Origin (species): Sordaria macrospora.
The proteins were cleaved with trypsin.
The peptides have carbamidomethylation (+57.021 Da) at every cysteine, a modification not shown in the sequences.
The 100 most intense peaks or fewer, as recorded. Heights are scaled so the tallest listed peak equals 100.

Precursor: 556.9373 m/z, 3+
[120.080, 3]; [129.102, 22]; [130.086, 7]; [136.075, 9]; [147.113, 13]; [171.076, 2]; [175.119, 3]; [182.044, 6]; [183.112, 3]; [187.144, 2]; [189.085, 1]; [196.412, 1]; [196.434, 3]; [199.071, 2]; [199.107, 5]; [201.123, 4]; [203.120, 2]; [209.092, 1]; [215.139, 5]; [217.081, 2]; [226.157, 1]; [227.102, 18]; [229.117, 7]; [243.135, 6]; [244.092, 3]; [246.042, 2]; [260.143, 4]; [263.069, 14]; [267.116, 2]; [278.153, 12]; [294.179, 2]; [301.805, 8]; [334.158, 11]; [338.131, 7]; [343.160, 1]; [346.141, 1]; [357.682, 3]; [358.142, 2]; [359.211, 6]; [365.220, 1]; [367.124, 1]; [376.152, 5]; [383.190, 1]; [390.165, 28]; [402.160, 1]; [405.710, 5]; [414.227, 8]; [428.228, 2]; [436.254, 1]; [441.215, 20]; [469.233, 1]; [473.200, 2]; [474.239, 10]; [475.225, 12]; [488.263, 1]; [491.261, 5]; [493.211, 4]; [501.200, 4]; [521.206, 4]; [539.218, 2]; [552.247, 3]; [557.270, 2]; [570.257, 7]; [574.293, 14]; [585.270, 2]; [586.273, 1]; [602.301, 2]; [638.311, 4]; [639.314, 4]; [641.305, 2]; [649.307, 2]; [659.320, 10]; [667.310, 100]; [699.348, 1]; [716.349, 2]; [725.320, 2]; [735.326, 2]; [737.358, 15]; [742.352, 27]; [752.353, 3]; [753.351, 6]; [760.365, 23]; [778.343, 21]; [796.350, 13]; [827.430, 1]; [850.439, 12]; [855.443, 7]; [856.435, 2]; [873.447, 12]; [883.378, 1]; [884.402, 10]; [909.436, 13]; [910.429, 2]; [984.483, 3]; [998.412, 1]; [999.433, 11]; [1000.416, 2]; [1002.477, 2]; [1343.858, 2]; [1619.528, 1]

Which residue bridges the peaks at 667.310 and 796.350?
The interval measures 129.040 and matches glutamate (E), residue mass 129.043.

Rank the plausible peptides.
{"KMVDQGTLEPEYMK": "99%"}

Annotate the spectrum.
667.31	y5
390.17	y6-NH3^2
742.35	b7-H2O
760.37	b7
129.10	y1-H2O
778.34	y6-H2O
441.22	y3
227.10	int(EP)
796.35	y6
909.44	y7
147.11	y1
873.45	b8
278.15	y2
334.16	y5^2
474.24	b4
659.32	b6
136.08	imm. Y
570.26	y4
130.09	y1-NH3
855.44	b8-H2O
243.14	int(LE)
359.21	b3
215.14	int(TL)
199.11	int(EP-CO)
521.21	int(PEYM)
260.14	b2
244.09	int(DQ)
552.25	y4-H2O
984.48	b9-H2O
187.14	int(TL-CO)
585.27	b5-NH3
649.31	y5-H2O
602.30	b5
428.23	b8-H2O^2
641.31	b6-H2O
1002.48	b9
586.27	b5-NH3+i
209.09	int(EP-H2O)
343.16	int(VDQ)
402.16	int(DQGT)
346.14	int(MVD)

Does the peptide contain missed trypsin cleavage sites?
The count is 1, after K1.

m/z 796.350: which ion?
m/z 796.350 = y6; the last 6 residues (EPEYMK), charge 1+.

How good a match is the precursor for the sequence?
Referenced to the computed m/z of 556.9372, the error is +0.1 ppm.

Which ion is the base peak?
m/z 667.310, ion y5, the last 5 residues (PEYMK), charge 1+.